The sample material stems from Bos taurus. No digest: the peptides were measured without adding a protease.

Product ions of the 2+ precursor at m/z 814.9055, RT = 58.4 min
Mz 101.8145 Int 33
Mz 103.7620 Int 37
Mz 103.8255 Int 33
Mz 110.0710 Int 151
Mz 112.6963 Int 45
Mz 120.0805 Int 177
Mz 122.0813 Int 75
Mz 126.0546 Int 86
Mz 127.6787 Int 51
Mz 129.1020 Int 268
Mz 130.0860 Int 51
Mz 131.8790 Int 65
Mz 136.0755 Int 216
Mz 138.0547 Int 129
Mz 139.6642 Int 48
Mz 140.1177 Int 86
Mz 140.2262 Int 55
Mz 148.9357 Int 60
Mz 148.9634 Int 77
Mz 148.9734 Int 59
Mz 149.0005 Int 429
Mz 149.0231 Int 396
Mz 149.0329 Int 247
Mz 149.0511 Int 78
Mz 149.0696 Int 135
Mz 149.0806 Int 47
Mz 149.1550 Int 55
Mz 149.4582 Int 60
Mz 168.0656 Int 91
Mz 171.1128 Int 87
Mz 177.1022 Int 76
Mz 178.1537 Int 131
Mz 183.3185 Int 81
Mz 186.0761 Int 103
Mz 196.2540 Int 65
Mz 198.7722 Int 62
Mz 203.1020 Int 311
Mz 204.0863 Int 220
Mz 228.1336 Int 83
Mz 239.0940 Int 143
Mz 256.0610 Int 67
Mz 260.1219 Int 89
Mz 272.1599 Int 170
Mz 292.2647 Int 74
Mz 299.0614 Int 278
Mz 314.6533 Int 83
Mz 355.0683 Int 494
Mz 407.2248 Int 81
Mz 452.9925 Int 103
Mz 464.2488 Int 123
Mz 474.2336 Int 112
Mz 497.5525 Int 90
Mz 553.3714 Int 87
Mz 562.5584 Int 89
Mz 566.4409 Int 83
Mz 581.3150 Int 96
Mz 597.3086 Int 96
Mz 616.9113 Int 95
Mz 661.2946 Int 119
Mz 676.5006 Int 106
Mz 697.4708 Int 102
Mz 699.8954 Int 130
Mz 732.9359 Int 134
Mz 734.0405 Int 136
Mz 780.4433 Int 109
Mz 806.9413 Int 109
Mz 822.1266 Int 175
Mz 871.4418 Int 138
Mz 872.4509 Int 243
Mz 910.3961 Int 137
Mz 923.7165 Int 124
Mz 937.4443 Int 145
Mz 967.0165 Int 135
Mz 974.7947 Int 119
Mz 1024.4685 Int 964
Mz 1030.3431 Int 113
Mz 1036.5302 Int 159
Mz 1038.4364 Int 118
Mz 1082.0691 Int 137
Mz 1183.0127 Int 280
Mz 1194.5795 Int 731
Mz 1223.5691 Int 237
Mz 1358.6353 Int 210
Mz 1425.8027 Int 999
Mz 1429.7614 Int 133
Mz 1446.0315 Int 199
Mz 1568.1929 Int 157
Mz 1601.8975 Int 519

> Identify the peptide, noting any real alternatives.
IGTYGISIYHTYGPS (confidence 99%)

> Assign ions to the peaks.
y9+ 1024.4685 | y11+ 1194.5795 | y2+ 203.1020 | immonium Y 136.0755 | b3+ 272.1599 | immonium H 110.0710 | y8+ 937.4443 | y6+ 661.2946 | b5-H2O+ 474.2336 | y3+ 260.1219 | b2+ 171.1128

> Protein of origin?
MHC class II antigen (BoLA-DQA, A0A8T9EC34), residues 31 to 45; the same sequence is also encoded elsewhere (other genes: 2).